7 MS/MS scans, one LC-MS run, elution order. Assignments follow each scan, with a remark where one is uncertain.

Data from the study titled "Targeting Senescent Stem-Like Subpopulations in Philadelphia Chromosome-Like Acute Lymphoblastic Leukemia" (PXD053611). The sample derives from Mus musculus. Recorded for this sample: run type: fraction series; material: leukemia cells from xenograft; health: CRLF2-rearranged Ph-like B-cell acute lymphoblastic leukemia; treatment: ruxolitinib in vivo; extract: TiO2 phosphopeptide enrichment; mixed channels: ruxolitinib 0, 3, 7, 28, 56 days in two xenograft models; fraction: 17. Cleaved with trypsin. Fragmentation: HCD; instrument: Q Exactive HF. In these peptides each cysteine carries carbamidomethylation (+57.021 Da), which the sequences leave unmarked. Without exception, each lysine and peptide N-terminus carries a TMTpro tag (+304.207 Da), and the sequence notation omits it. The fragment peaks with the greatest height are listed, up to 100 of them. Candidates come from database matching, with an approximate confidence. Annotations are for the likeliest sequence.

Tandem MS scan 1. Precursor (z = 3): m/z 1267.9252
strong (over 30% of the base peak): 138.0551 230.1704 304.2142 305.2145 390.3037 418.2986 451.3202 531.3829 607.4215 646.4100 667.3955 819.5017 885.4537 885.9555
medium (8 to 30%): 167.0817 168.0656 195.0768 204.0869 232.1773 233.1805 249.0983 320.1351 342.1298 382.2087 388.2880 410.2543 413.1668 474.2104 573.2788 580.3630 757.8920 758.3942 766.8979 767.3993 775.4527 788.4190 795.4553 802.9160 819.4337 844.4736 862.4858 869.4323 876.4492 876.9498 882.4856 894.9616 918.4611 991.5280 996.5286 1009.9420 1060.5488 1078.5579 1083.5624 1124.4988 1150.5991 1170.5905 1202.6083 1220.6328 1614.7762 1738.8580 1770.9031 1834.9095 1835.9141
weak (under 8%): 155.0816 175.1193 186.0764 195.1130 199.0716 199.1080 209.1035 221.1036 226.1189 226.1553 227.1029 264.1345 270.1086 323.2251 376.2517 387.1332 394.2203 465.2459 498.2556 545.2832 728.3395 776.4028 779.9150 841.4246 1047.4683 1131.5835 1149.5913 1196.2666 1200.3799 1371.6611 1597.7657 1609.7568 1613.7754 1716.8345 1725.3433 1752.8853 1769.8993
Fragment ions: 418.2986 -> b1 | 646.4100 -> b3 | 451.3202 -> y1 | 305.2145 -> whole tag | 390.3037 -> a1 | 667.3955 -> y3 | 531.3829 -> b2 | 775.4527 -> b4 | 580.3630 -> y2 | 767.3993 -> b12-H3PO4²⁺ iso1 | 1835.9141 -> y15 iso1 | 882.4856 -> y5 | 1220.6328 -> b9 | 1078.5579 -> b7 | 766.8979 -> b12-H3PO4²⁺ | 991.5280 -> b6 | 862.4858 -> b5 | 869.4323 -> y14²⁺ | 1060.5488 -> b7-H2O | 1834.9095 -> y15 | 1083.5624 -> y7 | 996.5286 -> y6 | 795.4553 -> y4 | 1150.5991 -> b8 iso1 | 844.4736 -> b5-H2O | 1170.5905 -> y8 | 1131.5835 -> b8-H2O | 1149.5913 -> b8 | 1371.6611 -> y10
Putative peptide: LLDESESAASS[+79.9663]RAPS[+79.9663]PPPTASNSSNSQSEK via the M+2 peak
Conf.: 55%
Alternatives: LLDESESAAS[+79.9663]SRAPS[+79.9663]PPPTASNSSNSQSEK via the M+2 peak, 40%

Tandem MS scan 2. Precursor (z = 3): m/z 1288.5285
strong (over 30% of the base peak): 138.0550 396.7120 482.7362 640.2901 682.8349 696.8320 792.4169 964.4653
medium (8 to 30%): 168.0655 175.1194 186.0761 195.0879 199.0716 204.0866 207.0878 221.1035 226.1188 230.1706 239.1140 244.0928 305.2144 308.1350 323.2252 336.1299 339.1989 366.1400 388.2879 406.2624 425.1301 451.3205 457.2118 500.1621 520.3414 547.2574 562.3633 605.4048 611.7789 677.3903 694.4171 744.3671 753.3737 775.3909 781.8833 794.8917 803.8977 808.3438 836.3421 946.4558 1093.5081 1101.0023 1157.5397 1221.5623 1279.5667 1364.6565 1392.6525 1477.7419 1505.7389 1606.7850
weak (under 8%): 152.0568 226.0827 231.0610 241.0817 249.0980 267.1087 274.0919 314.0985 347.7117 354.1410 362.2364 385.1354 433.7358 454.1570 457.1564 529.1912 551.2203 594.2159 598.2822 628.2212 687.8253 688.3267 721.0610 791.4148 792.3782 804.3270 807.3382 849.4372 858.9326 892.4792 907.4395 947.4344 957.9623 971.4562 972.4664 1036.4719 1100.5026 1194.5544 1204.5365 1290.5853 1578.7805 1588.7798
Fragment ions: 964.4653 -> y7 | 482.7362 -> y7²⁺ | 305.2144 -> whole tag | 611.7789 -> y9²⁺ | 1101.0023 -> y17²⁺ iso1 | 547.2574 -> y8²⁺ | 175.1194 -> y1 | 1093.5081 -> y8 | 946.4558 -> y7-H2O | 1100.5026 -> y17²⁺ | 947.4344 -> y7-NH3 | 1204.5365 -> y9-H2O | 362.2364 -> b1
Putative peptide: GY[+79.9663]DS[+79.9663]EDDTWEPEQHLVNCEEYIHDFNR via the M+2 peak
Conf.: 20%
Alternatives: GYDS[+79.9663]EDDT[+79.9663]WEPEQHLVNCEEYIHDFNR via the M+2 peak, 5%; GY[+79.9663]DSEDDT[+79.9663]WEPEQHLVNCEEYIHDFNR via the M+2 peak, 5%

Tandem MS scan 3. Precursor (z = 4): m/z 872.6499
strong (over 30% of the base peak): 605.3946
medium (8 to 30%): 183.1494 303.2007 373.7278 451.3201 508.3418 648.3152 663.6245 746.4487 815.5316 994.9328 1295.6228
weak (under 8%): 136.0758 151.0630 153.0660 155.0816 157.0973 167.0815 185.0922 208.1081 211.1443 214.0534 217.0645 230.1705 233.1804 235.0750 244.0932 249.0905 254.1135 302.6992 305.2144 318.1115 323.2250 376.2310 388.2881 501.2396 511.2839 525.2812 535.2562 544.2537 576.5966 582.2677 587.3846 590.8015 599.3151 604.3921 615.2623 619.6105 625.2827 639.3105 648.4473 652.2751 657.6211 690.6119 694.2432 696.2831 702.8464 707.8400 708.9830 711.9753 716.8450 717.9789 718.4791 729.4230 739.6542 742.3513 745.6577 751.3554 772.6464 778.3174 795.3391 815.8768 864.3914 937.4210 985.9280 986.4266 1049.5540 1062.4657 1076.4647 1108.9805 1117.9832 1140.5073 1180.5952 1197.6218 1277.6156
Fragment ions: 605.3946 -> y3 | 508.3418 -> y2 | 303.2007 -> y3²⁺ | 648.3152 -> b9²⁺ | 451.3201 -> y1 | 183.1494 -> int(PL-CO) | 373.7278 -> b4²⁺ | 1295.6228 -> b9 | 815.5316 -> y5 | 994.9328 -> b15-H3PO4²⁺ | 746.4487 -> b4 | 716.8450 -> b10²⁺ | 751.3554 -> b11-H3PO4²⁺ | 525.2812 -> b7²⁺ | 305.2144 -> whole tag | 696.2831 -> b15³⁺ | 718.4791 -> y4 | 815.8768 -> b12-H3PO4²⁺ | 211.1443 -> int(PL) | 136.0758 -> immonium Y | 590.8015 -> b8²⁺ | 249.0905 -> int(TM[+15.9949]) | 937.4210 -> b14-H3PO4²⁺ | 1049.5540 -> b7 | 185.0922 -> int(SP) | 587.3846 -> y3-H2O | 235.0750 -> int(M[+15.9949]S) | 1076.4647 -> b16-H3PO4²⁺ | 157.0973 -> int(SP-CO) | 639.3105 -> b9-H2O²⁺ | 707.8400 -> b10-H2O²⁺ | 155.0816 -> int(PG) | 167.0815 -> int(SP-H2O) | 1180.5952 -> b8 | 217.0645 -> int(M[+15.9949]S-H2O) | 729.4230 -> b4-NH3 | 1277.6156 -> b9-H2O | 244.0932 -> int(EN)
Putative peptide: GRLDSSEMDHS[+79.9663]ENEDYTM[+15.9949]SSPLPGK via the M+1 peak
Conf.: 99%
Alternatives: n/a

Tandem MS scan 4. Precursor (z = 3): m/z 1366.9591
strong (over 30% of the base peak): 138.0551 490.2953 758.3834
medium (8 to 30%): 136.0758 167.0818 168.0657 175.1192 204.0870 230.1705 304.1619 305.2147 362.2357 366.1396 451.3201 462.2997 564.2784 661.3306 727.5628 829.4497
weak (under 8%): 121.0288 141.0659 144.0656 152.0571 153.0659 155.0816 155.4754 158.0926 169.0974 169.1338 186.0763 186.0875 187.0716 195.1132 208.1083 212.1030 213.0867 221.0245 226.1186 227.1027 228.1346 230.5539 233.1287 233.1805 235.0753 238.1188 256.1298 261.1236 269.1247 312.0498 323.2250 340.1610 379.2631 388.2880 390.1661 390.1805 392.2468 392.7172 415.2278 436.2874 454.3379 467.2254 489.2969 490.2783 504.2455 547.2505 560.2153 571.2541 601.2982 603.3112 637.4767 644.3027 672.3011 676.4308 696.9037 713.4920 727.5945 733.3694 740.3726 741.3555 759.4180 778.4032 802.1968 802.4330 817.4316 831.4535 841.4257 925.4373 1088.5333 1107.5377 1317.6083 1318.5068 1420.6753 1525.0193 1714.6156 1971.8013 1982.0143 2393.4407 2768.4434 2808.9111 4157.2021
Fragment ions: 758.3834 -> y6 | 490.2953 -> b2 | 175.1192 -> y1 | 362.2357 -> b1 | 136.0758 -> immonium Y | 661.3306 -> y5 | 305.2147 -> whole tag | 462.2997 -> a2 | 304.1619 -> y2 | 564.2784 -> y4 | 238.1188 -> int(PSA-H2O) | 158.0926 -> y1-NH3 | 644.3027 -> y5-NH3 | 841.4257 -> y7-H3PO4 | 390.1661 -> int(PYE) | 467.2254 -> y3 | 547.2505 -> y4-NH3 | 256.1298 -> int(PSA) | 741.3555 -> y6-NH3 | 740.3726 -> y6-H2O | 802.4330 -> b6 | 603.3112 -> int(PSAAYL) | 228.1346 -> int(GAV)
Putative peptide: GQPGSAYDGTGQPSAAYLSM[+15.9949]SQGAVANANST[+79.9663]PPPYER via the M+1 peak
Conf.: 80%
Alternatives: GQPGSAYDGTGQPSAAYLSM[+15.9949]SQGAVANANS[+79.9663]TPPPYER via the M+1 peak, 5%

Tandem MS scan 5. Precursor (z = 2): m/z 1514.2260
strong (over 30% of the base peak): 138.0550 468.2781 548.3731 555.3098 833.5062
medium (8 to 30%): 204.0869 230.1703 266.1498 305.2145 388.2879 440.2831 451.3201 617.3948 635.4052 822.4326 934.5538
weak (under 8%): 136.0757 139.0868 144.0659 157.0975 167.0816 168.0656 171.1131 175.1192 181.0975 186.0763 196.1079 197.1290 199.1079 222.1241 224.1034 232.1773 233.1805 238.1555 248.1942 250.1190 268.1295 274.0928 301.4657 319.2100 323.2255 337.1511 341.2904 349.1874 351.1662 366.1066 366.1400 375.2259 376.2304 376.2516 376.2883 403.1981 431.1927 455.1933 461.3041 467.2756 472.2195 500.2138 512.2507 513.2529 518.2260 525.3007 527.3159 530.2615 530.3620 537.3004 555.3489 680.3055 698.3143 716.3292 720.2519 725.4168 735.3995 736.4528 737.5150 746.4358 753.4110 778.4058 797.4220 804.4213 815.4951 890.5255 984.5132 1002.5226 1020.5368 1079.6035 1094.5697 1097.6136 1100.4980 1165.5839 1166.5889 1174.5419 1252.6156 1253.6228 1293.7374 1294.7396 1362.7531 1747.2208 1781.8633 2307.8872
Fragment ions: 548.3731 -> y2 | 833.5062 -> y5 | 468.2781 -> b1 | 555.3098 -> b2 | 451.3201 -> y1 | 822.4326 -> b5-H3PO4 | 305.2145 -> whole tag | 635.4052 -> y3 | 440.2831 -> a1 | 934.5538 -> y6 | 617.3948 -> y3-H2O | 527.3159 -> a2 | 136.0757 -> immonium Y | 537.3004 -> b2-H2O | 753.4110 -> b4 | 736.4528 -> y4 | 1097.6136 -> y7 | 815.4951 -> y5-H2O | 181.0975 -> int(PT-H2O) | 1294.7396 -> y9 iso1 | 735.3995 -> b4-H2O | 366.1066 -> int(PTS[+79.9663]) | 171.1131 -> int(PT-CO) | 725.4168 -> a4 | 1100.4980 -> b7-H2O | 1293.7374 -> y9 | 1362.7531 -> y10-H3PO4 | 1020.5368 -> b7-H3PO4 | 199.1079 -> int(PT) | 1079.6035 -> y7-H2O | 197.1290 -> int(PV) | 530.3620 -> y2-H2O
Putative peptide: YSPTS[+79.9663]PTYSPTS[+79.9663]PVYTPTSPK via the M+1 peak
Conf.: 70%
Alternatives: YSPTS[+79.9663]PTYS[+79.9663]PTSPVYTPTSPK via the M+1 peak, 15%; YSPTS[+79.9663]PTYSPT[+79.9663]SPVYTPTSPK via the M+1 peak, 5%

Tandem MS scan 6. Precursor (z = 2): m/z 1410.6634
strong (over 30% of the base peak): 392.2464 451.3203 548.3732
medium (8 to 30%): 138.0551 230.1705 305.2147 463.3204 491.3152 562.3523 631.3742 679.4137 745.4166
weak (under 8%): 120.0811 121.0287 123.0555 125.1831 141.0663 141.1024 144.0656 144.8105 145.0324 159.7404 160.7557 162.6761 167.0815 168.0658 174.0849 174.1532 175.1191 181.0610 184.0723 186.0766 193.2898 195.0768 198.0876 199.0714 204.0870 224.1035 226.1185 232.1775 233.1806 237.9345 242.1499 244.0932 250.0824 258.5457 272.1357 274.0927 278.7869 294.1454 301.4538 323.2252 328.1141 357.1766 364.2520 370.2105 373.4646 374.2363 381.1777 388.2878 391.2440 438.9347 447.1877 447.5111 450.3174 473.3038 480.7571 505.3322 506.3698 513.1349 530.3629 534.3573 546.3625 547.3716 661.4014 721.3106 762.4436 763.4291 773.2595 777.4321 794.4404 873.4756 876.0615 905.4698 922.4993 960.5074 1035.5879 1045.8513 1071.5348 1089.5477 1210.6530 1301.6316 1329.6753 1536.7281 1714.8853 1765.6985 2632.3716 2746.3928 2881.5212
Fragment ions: 548.3732 -> y2 | 392.2464 -> b1 | 451.3203 -> y1 | 679.4137 -> y3 | 305.2147 -> whole tag | 491.3152 -> b2 | 562.3523 -> b3 | 463.3204 -> a2 | 631.3742 -> b4-H3PO4 | 745.4166 -> b5-H3PO4 | 473.3038 -> b2-H2O | 364.2520 -> a1 | 1089.5477 -> b8-H3PO4 | 794.4404 -> y4 | 873.4756 -> b6-H3PO4 | 534.3573 -> a3 | 922.4993 -> y5 | 530.3629 -> y2-H2O | 661.4014 -> y3-H2O | 960.5074 -> b7-H3PO4 | 244.0932 -> int(QD) | 905.4698 -> y5-NH3 | 1035.5879 -> y6 | 242.1499 -> int(LQ) | 357.1766 -> int(LQD)
Putative peptide: SVAS[+79.9663]NQSEMEYSSLQDMPK via the M+1 peak
Conf.: 40%
Alternatives: SVASNQS[+79.9663]EMEYSSLQDMPK via the M+1 peak, 40%; SVASNQSEMEYS[+79.9663]SLQDMPK via the M+1 peak, 5%; SVASNQSEMEYSS[+79.9663]LQDMPK via the M+1 peak, 5%

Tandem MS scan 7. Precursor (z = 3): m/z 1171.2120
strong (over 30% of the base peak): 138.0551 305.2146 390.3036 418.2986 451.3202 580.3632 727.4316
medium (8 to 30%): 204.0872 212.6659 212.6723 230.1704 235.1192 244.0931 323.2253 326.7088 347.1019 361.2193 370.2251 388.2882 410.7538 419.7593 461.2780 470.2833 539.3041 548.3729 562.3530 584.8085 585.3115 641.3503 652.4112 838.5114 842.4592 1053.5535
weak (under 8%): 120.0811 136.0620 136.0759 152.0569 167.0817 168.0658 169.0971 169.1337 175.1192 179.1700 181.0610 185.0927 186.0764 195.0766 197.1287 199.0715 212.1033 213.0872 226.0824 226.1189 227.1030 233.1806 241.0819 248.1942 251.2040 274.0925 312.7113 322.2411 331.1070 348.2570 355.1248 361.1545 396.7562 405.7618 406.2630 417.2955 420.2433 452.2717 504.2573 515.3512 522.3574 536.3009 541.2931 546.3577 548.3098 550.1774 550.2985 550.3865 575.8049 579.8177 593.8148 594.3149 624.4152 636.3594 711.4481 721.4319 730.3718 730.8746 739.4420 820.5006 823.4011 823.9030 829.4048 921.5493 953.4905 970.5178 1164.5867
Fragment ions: 418.2986 -> b1 | 451.3202 -> y1 | 305.2146 -> whole tag | 390.3036 -> a1 | 580.3632 -> y2 | 727.4316 -> y3 | 361.2193 -> b4-H2O²⁺ | 652.4112 -> b3 | 370.2251 -> b4²⁺ | 461.2780 -> b6-H2O²⁺ | 235.1192 -> int(PH) | 842.4592 -> y4 | 326.7088 -> b3²⁺ | 641.3503 -> b9-H2O²⁺ | 838.5114 -> b5 | 585.3115 -> b8-H2O²⁺ iso1 | 584.8085 -> b8-H2O²⁺ | 347.1019 -> int(CGE) | 410.7538 -> b5-H2O²⁺ | 470.2833 -> b6²⁺ | 244.0931 -> int(DQ) | 1053.5535 -> y6-H3PO4 | 562.3530 -> y2-H2O | 419.7593 -> b5²⁺ | 739.4420 -> b4 | 823.9030 -> b12²⁺ iso1 | 970.5178 -> y5 | 820.5006 -> b5-H2O | 953.4905 -> y5-NH3 | 823.4011 -> b12²⁺ | 721.4319 -> b4-H2O | 120.0811 -> immonium F | 515.3512 -> b2 | 921.5493 -> b6-H2O | 594.3149 -> b8²⁺ iso1 | 541.2931 -> b7-H2O²⁺ | 361.1545 -> int(VTC) | 593.8148 -> b8²⁺ | 711.4481 -> a4 | 624.4152 -> a3 | 730.8746 -> b10²⁺ iso1 | 550.2985 -> b7²⁺ | 730.3718 -> b10²⁺
Putative peptide: LPHSVTCSLCGEVDQNEET[+79.9663]QDFEK via the M+1 peak
Conf.: 85%
Alternatives: LPHSVT[+79.9663]CSLCGEVDQNEETQDFEK via the M+1 peak, 5%